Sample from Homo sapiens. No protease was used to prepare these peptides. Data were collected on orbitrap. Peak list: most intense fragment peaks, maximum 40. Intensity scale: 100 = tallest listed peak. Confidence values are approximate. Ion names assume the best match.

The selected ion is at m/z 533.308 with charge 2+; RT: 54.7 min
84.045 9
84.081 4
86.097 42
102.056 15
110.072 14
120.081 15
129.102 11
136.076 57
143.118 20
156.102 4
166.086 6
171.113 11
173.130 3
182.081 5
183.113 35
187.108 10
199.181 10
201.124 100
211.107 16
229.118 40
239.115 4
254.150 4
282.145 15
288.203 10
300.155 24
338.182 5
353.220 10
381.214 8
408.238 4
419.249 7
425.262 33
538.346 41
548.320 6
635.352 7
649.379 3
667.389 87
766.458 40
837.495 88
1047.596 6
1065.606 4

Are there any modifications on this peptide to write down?
No reportable modification.

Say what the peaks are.
84.045 (imm E-H2O); 86.097 (imm L/I); 102.056 (a(1)); 110.072 (imm H); 143.118 (int. VA-CO); 171.113 (int. VA); 201.124 (a(2)); 211.107 (b(2)-H2O); 229.118 (b(2)); 282.145 (b(3)-H2O); 288.203 (y(2)); 300.155 (b(3)); 381.214 (b(4)-H2O); 408.238 (y(3)-NH3); 419.249 (y(7)^2+); 425.262 (y(3)); 538.346 (y(4)); 649.379 (y(5)-H2O); 667.389 (y(5)); 766.458 (y(6)); 837.495 (y(7)); 1065.606 (precursor)

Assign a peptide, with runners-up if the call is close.
EVAVEIHRL
Conf.: 99%
Other contenders: none close